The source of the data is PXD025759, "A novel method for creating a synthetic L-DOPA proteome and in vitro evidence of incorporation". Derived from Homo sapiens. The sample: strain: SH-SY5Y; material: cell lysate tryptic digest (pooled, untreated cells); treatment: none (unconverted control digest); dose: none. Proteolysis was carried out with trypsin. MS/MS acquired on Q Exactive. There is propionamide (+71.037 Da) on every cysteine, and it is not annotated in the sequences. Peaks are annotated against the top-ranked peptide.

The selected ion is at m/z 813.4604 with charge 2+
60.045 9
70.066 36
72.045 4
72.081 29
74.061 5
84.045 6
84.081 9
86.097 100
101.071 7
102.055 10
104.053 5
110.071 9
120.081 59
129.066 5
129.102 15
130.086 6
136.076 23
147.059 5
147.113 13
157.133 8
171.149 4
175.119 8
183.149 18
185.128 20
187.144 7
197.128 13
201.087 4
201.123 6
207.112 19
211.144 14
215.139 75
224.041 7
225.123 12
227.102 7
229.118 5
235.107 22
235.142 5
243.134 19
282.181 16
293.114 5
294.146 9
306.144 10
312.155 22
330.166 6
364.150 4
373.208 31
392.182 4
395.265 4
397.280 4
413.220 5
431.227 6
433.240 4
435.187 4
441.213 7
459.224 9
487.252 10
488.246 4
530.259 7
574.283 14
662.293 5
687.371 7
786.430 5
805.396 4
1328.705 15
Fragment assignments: 147.113: y1 +K | 433.240: y4 +GQT | 1328.705: y13 | 185.128: b2 +AL | 395.265: b4 +IP | 129.102: y1-H2O | 130.086: y1-NH3 | 157.133: a2 | 282.181: int PLA | 70.066: imm. P | 72.081: imm. V | 74.061: imm. T | 84.045: imm. E-H2O | 84.081: imm. K-NH3 | 86.097: imm. L/I | 101.071: imm. Q | 102.055: imm. E
Candidate sequences: {"ALIPLALEGTDVGQTK": 0.90}
Mods: none
Calculated mass: 1624.9036 Da
Explained intensity: 36%
Cleavages seen: 5 of 15
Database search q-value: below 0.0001
Source protein: Protein unc-45 homolog A (UNC45A, Q9H3U1)
Species: Homo sapiens
Order not shown by the fragments: A1-L2, L5-V12, G13-T15
Further peaks fit a co-eluting peptide: EISFAYEVLSNPEK (2+), giving 243.134: b2 | 330.166: b3 | 373.208: y3 | 487.252: y4 | 574.283: y5 | 687.371: y6 | 786.430: y7